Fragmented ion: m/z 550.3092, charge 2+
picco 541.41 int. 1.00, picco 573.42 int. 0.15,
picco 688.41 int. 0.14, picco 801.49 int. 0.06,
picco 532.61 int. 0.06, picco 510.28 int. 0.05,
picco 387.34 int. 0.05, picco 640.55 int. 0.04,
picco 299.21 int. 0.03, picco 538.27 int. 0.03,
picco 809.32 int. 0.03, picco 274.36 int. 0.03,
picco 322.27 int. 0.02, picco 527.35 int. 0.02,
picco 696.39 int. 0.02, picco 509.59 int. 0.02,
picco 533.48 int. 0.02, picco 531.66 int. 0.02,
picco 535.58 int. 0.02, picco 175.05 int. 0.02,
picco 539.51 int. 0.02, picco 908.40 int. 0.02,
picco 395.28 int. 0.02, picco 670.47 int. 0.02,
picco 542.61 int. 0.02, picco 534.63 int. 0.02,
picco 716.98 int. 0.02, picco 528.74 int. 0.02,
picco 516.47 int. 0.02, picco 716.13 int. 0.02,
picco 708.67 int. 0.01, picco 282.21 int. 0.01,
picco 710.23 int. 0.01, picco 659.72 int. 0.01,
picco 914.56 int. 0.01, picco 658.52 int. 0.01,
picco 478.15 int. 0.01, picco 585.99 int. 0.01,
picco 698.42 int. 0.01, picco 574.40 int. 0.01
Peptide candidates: {"QGLLDGEIVR": "secure, 99%"}
Modified residues: none
Chemical formula: C47H82N14O16
Monoisotopic mass: 1098.6033 Da
Error: +0.5 ppm
Precursor neutral mass: 1098.604 Da
Assigned peaks: y2 = 274.36, y3 = 387.34, y5 = 573.42, y6 = 688.41, y7 = 801.49, b3 = 299.21, b5 = 527.35, b5-NH3 = 510.28, b7-NH3 = 696.39, b8-NH3 = 809.32, precursor-H2O^2+ = 541.41, y5 isotope = 574.40

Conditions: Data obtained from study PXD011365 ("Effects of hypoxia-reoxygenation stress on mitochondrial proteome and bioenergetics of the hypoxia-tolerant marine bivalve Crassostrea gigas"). Sample origin: Magallana gigas. Sample conditions: material: gill mitochondria. The proteins were cleaved with trypsin. Tandem mass spectra were obtained by CID. The fragment scans are low resolution (about ±0.5 m/z).